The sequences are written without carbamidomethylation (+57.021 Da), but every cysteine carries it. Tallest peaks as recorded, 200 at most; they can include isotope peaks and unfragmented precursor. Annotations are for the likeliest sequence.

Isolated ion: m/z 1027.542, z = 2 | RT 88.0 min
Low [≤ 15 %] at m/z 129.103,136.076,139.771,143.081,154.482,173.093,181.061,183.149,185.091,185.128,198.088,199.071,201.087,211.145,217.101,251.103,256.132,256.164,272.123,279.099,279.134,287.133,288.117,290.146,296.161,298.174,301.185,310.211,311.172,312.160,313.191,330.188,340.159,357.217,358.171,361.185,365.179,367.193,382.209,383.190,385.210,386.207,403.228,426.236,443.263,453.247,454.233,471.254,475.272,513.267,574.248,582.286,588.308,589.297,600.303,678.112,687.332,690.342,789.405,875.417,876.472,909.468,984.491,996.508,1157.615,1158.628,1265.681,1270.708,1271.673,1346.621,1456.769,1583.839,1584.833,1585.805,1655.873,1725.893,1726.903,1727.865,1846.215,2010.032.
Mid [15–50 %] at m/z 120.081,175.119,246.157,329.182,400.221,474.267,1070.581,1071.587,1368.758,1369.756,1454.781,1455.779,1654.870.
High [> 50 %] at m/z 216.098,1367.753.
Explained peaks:
143.081 internal AA
173.093 internal AE-CO
175.119 y1
183.149 internal PL-CO
185.091 internal SP
185.128 internal IA
198.088 b2-H2O
199.071 b2-NH3
201.087 internal AE
211.145 internal PL
216.098 b2
217.101 b2 M+1
256.164 internal IAA
272.123 internal AAE
288.117 internal AES
290.146 y2
298.174 internal SPL
301.185 a3
311.172 b3-H2O
312.160 b3-NH3
329.182 b3
330.188 b3 M+1
382.209 b4-H2O
383.190 b4-NH3
385.210 internal IAAE
386.207 y3-NH3
400.221 b4
403.228 y3
443.263 a5
453.247 b5-H2O
454.233 b5-NH3
471.254 b5
474.267 y4
475.272 y4 M+1
582.286 b6-H2O
589.297 y5
600.303 b6
687.332 b7
690.342 y6
789.405 y7
984.491 b10
1070.581 y10
1071.587 y10 M+1
1157.615 y11
1158.628 y11 M+1
1265.681 b13
1270.708 y12
1367.753 y13
1368.758 y13 M+1
1369.756 y13 M+2
1454.781 y14
1455.779 y14 M+1
1583.839 y15
1584.833 y15 M+1
1654.870 y16
1655.873 y16 M+1
1725.893 y17
1726.903 y17 M+1
Candidate peptides:
#1 SQIAAESPLSPALVTDAIDR, 0.99
Elemental formula: C88H148N24O32 | Backbone bonds with an ion: 16 of 19 | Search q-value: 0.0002 | Species: Aspergillus fumigatus | Precursor neutral mass: 2053.069 Da | Residues whose order the peaks leave open: S1-Q2, P11-L13

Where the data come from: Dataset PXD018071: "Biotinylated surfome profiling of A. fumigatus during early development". Material from Aspergillus fumigatus CEA10 was analysed. Recorded for this sample: strain: CEA10; extract: SDS buffer extract. The proteins were cleaved with trypsin. The instrument in this experiment was Q Exactive HF.